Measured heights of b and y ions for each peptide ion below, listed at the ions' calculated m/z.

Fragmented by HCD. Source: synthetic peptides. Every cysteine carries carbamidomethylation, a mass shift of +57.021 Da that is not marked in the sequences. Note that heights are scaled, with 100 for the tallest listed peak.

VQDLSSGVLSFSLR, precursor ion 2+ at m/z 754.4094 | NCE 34
1052.573 100 "y10+"
1280.684 86 "y12+"
343.161 83 "b3+"
965.541 60 "y9+"
228.134 49 "b2+"
878.509 40 "y8+"
722.420 37 "y6+"
1165.658 33 "y11+"
609.336 29 "y5+"
175.119 23 "y1+"
522.303 12 "y4+"
821.488 11 "y7+"
375.235 10 "y3+"
288.203 9 "y2+"
456.245 4 "b4+"
1408.743 2 "y13+"

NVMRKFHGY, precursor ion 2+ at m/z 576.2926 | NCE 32
457.245 100 "b7++"
182.081 32 "y1+"
938.466 32 "y7+"
485.756 27 "b8++"
776.424 22 "b6+"
376.162 20 "y3+"
629.355 13 "b5+"
214.119 10 "b2+"
239.103 8 "y2+"
913.482 8 "b7+"
501.260 7 "b4+"
807.426 7 "y6+"
519.271 6 "y8++"
523.230 5 "y4+"
388.715 3 "b6++"

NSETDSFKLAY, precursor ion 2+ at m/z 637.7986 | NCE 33
182.081 100 "y1+"
202.082 84 "b2+"
253.118 42 "y2+"
331.125 38 "b3+"
494.297 37 "y4+"
944.472 34 "y8+"
1022.479 21 "b9+"
728.398 20 "y6+"
843.425 20 "y7+"
1073.515 16 "y9+"
641.366 13 "y5+"
1093.516 12 "b10+"
909.395 9 "b8+"
781.300 8 "b7+"
432.173 7 "b4+"
634.231 6 "b6+"
547.199 5 "b5+"
1160.547 3 "y10+"
366.202 2 "y3+"

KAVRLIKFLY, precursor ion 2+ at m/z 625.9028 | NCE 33
535.366 100 "b9++"
478.824 83 "b8++"
809.572 75 "b7+"
681.477 40 "b6+"
956.640 38 "b8+"
295.165 33 "y2+"
182.081 25 "y1+"
405.290 24 "b7++"
1122.703 12 "y9+"
570.329 9 "y4+"
455.309 8 "b4+"
568.393 7 "b5+"
1051.666 5 "y8+"
1069.724 5 "b9+"
952.598 3 "y7+"

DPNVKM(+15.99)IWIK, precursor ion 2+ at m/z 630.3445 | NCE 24
572.831 100 "y9++"
524.305 5 "y8++"
834.491 5 "y6+"
147.113 4 "y1+"
426.198 3 "b4+"
260.197 2 "y2+"
327.130 2 "b3+"
500.750 2 "b8++"
706.396 2 "y5+"
814.413 2 "b7+"
933.559 2 "y7+"
1000.492 2 "b8+"
1113.576 2 "b9+"
446.276 1 "y3+"
1047.602 1 "y8+"

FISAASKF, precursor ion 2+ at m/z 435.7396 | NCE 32
610.320 100 "y6+"
294.181 54 "y2+"
381.213 38 "y3+"
261.160 27 "b2+"
452.250 25 "y4+"
523.287 16 "y5+"
166.086 10 "y1+"
723.404 10 "y7+"
348.192 4 "b3+"
705.393 2 "b7+"
353.200 1 "b7++"

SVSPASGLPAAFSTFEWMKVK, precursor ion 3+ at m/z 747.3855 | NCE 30
771.395 100 "y13++"
187.108 57 "b2+"
899.963 47 "y16++"
1541.782 44 "y13+"
984.008 35 "y18++"
935.482 32 "y17++"
1155.587 25 "y9+"
1027.524 24 "y19++"
274.140 23 "b3+"
147.113 19 "y1+"
856.447 16 "y15++"
967.507 15 "y7+"
1302.655 15 "y10+"
820.439 14 "y6+"
827.937 10 "y14++"
1068.555 10 "y8+"
687.350 9 "y11++"
374.276 7 "y3+"
505.317 7 "y4+"
1373.692 7 "y11+"
246.181 6 "y2+"
578.297 4 "y9++"
651.831 4 "y10++"

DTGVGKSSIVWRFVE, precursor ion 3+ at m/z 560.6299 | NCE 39
736.378 100 "y5+"
835.446 60 "y6+"
1122.594 35 "y9+"
148.060 29 "y1+"
217.082 25 "b2+"
550.298 24 "y4+"
1035.562 16 "y8+"
732.352 15 "b8+"
948.530 12 "y7+"
274.103 9 "b3+"
373.172 7 "b4+"
643.846 6 "b12++"
845.436 6 "b9+"
645.320 5 "b7+"
430.193 4 "b5+"
247.129 3 "y2+"
558.288 3 "b6+"
654.359 3 "y11++"
1307.711 3 "y11+"
625.848 2 "y10++"
703.893 2 "y12++"
717.380 2 "b13++"

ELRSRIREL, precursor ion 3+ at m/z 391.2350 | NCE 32
132.102 100 "y1+"
387.235 77 "y6++"
530.330 54 "y4+"
321.688 46 "b5++"
378.230 42 "b6++"
417.246 35 "y3+"
243.134 31 "b2+"

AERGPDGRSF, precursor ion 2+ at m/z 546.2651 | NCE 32
466.241 100 "y4+"
626.289 100 "b6+"
735.342 39 "y7+"
446.225 33 "y8++"
420.210 20 "b8++"
357.188 19 "b3+"
253.118 12 "y2+"
201.087 11 "b2+"
678.321 11 "y6+"
166.086 9 "y1+"
463.726 8 "b9++"
683.311 4 "b7+"
414.210 3 "b4+"
581.268 3 "y5+"

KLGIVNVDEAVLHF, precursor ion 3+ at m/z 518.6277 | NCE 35
303.145 100 "y2+"
625.403 58 "b6+"
416.229 43 "y3+"
412.292 41 "b4+"
511.360 35 "b5+"
586.335 30 "y5+"
830.404 23 "y7+"
515.298 22 "y4+"
715.377 18 "y6+"
724.472 10 "b7+"
839.499 10 "b8+"
166.086 6 "y1+"
242.186 5 "b2+"
299.208 4 "b3+"
258.152 3 "y4++"
313.205 3 "b6++"
929.473 3 "y8+"
968.541 3 "b9+"
256.184 2 "b5++"
362.739 2 "b7++"
1039.578 2 "b10+"
420.253 1 "b8++"

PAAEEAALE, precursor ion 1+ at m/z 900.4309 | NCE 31
640.294 100 "b7+"
369.177 83 "b4+"
498.219 78 "b5+"
569.257 74 "b6+"
240.134 63 "b3+"
169.097 26 "b2+"
753.378 19 "b8+"
261.145 6 "y2+"

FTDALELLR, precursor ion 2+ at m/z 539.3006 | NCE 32
829.478 100 "y7+"
714.451 36 "y6+"
930.525 34 "y8+"
530.330 31 "y4+"
643.414 31 "y5+"
249.123 22 "b2+"
175.119 12 "y1+"
364.150 12 "b3+"
401.287 12 "y3+"
288.203 5 "y2+"
435.187 5 "b4+"

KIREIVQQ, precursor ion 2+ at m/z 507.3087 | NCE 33
739.482 100 "b6+"
147.076 79 "y1+"
867.541 71 "b7+"
640.414 47 "b5+"
370.245 25 "b6++"
434.274 20 "b7++"
885.515 19 "y7+"
275.135 13 "y2+"
527.330 12 "b4+"
320.711 11 "b5++"
772.431 10 "y6+"